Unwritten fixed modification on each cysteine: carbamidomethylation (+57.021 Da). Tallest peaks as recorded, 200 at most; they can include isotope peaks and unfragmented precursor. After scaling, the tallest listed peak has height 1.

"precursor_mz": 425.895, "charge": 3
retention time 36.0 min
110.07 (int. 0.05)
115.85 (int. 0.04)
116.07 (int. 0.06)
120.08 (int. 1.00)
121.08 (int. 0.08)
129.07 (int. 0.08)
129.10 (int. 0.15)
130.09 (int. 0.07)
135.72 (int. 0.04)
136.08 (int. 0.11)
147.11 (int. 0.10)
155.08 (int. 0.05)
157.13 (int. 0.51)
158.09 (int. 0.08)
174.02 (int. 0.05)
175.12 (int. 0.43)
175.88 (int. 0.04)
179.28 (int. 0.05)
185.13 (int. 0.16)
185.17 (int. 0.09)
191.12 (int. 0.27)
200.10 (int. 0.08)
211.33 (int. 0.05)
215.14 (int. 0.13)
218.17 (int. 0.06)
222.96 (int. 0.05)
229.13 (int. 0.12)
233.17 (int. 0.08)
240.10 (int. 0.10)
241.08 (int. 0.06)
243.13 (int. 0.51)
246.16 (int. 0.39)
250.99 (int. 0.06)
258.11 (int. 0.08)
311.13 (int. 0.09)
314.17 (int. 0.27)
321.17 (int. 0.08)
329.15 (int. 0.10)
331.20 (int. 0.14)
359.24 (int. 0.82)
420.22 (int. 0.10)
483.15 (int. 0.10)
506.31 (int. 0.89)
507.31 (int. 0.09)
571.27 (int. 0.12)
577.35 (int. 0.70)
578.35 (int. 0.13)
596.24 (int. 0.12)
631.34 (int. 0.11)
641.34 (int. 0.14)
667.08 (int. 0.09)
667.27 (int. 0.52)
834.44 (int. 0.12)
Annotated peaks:
  175.12 y1+
  246.16 y2+
  359.24 y3+
  506.31 y4+
  577.35 y5+
  834.44 y7+
  243.13 b2+
  314.17 b3+
  571.27 b5+
  158.09 y1-NH3+
  229.13 y2-NH3+
  215.14 a2+
  420.22 prec-NH3+++
  157.13 internal-LA-CO
  185.13 internal-LA
  200.10 internal-AQ
  240.10 internal-QE-H2O
  258.11 internal-QE
  311.13 internal-EAQ-H2O
  329.15 internal-EAQ
  120.08 immonium F
  121.08 immonium F isotope
  578.35 y5+ isotope
Possible sequences: {"LEAQEQAFLAR": "99%"}
Bond coverage: 9 of 10

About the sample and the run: The biological material was derived from Homo sapiens. The digestion used trypsin. MS2 fragmentation method: HCD.